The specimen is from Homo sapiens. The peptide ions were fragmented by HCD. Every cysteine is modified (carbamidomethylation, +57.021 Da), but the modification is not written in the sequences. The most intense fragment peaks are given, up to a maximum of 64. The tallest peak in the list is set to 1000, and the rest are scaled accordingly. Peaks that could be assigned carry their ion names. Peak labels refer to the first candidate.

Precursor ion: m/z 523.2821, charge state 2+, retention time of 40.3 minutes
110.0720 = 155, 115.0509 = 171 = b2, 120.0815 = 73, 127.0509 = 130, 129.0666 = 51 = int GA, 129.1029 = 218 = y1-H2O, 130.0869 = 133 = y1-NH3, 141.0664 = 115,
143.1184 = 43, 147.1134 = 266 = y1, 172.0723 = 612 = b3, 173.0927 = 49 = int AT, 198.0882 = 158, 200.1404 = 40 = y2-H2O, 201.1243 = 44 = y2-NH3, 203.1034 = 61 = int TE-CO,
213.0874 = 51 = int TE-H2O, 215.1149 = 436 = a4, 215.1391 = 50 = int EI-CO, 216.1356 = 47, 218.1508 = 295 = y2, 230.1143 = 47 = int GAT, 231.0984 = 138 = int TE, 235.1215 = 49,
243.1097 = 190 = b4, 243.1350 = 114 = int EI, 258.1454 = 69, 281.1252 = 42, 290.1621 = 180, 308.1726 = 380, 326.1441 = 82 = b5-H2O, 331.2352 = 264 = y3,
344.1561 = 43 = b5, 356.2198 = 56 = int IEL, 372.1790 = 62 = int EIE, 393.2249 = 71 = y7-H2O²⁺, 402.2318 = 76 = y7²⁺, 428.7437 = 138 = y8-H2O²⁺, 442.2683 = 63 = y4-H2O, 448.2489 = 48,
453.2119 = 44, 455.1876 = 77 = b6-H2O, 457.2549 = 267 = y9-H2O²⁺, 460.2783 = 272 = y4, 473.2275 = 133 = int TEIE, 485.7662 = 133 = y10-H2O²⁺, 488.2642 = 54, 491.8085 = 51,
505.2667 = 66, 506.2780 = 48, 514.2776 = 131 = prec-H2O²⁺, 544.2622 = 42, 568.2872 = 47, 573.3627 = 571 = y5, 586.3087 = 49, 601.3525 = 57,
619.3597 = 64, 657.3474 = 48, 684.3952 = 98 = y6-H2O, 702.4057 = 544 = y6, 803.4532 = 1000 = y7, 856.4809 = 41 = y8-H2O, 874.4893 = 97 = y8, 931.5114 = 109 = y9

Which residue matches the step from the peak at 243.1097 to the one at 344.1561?
The separation is 101.0464, consistent with threonine (T) at residue mass 101.0477.

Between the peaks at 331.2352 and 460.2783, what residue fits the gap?
Observed difference: 129.0431. Matching residue: glutamate (E). Residue mass: 129.0426.

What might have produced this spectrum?
1. GGGATEIELAK (confident)